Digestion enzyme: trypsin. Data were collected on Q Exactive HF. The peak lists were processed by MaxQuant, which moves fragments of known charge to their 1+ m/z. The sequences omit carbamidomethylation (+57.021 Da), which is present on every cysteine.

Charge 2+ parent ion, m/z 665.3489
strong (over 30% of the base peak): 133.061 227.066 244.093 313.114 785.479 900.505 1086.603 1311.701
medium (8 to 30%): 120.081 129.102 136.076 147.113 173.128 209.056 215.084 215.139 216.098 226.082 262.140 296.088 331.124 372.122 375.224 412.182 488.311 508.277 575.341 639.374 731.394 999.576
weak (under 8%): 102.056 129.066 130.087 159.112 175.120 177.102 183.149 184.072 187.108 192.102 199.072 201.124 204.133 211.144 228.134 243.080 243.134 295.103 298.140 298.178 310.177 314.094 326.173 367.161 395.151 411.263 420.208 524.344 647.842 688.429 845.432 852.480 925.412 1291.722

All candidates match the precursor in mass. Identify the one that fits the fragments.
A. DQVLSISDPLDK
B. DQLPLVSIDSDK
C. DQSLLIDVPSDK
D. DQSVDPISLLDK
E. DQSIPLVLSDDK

The answer is DQSVDPISLLDK, option D. b and y ion matches: 5 for A, 4 for B, 6 for C, 12 for D and 6 for E.

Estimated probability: 0.99
Annotated peaks: 785.479 y(7), 244.093 b(2), 1086.603 y(10), 900.505 y(8), 313.114 b(3)-H2O, 227.066 b(2)-NH3, 575.341 y(5), 331.124 b(3), 999.576 y(9), 375.224 y(3), 639.374 internal PISLLD, 226.082 b(2)-H2O, 216.098 a(2), 262.140 y(2), 412.182 b(4)-H2O, 488.311 y(4), 173.128 internal IS-CO, 147.113 y(1), 129.102 y(1)-H2O, 201.124 internal IS, 411.263 internal PISL, 183.149 internal PI-CO, 524.344 internal PISLL, 159.112 internal SV-CO, 298.178 internal PIS, 130.087 y(1)-NH3, 211.144 internal PI, 187.108 internal SV, 326.173 internal DPI, 688.429 y(6)